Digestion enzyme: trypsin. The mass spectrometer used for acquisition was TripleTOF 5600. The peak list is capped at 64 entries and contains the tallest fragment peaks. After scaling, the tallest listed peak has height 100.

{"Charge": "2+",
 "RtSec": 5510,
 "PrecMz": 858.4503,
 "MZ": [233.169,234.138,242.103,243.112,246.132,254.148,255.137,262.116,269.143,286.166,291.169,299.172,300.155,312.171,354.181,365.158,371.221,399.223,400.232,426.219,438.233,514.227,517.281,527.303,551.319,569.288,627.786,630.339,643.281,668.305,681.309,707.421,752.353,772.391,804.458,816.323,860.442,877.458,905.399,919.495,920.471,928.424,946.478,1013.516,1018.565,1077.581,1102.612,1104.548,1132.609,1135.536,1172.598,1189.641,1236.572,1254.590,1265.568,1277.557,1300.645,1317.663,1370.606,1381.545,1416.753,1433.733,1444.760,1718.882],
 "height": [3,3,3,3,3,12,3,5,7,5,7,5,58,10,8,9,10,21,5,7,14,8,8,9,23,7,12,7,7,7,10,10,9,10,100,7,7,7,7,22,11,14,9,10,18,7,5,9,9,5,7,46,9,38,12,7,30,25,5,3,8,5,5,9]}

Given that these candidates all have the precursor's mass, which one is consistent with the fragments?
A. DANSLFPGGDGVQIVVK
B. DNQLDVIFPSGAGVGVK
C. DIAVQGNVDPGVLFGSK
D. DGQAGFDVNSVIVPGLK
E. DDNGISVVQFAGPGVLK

The answer is DIAVQGNVDPGVLFGSK, option C.

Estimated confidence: 99%
Fragment matches: 291.169 -> y3, 299.172 -> int(AVQ), 300.155 -> b3, 399.223 -> b4, 438.233 -> y4, 551.319 -> y5, 681.309 -> b7-NH3, 707.421 -> y7, 804.458 -> y8, 919.495 -> y9, 1018.565 -> y10, 1132.609 -> y11, 1172.598 -> y12-NH3, 1189.641 -> y12, 1300.645 -> y13-NH3, 1317.663 -> y13, 1416.753 -> y14